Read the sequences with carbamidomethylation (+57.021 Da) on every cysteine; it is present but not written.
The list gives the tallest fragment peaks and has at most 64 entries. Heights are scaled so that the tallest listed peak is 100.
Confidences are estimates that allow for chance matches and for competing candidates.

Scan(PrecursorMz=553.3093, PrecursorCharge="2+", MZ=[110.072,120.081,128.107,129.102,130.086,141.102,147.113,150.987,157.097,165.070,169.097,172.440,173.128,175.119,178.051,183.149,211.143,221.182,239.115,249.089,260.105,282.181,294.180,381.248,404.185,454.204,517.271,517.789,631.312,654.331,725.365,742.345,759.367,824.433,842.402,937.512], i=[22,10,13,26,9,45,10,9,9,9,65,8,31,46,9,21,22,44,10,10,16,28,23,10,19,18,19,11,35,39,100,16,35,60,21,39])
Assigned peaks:
immonium H: 110.07
a2: 141.10
b2: 169.10
y1: 175.12
internal PI-CO: 183.15
internal PI: 211.14
b3: 282.18
b4: 381.25
y10++: 517.79
y6: 654.33
y7: 725.37
y8: 824.43
y9: 937.51
Top candidate: APIVASHSAPR
Reliability: near certain
PTMs: none; Calculated monoisotopic mass: 1104.6040 Da; Share of listed intensity explained: 55%; Cleavages seen: 6 of 10; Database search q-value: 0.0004; Measured neutral mass: 1104.604 Da; Order not shown by the fragments: S6-P10

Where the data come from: The protease here was trypsin. Recorded on Orbitrap Fusion. These are deconvoluted peaks, so an ion of higher charge, the precursor included, can appear at its 1+ m/z.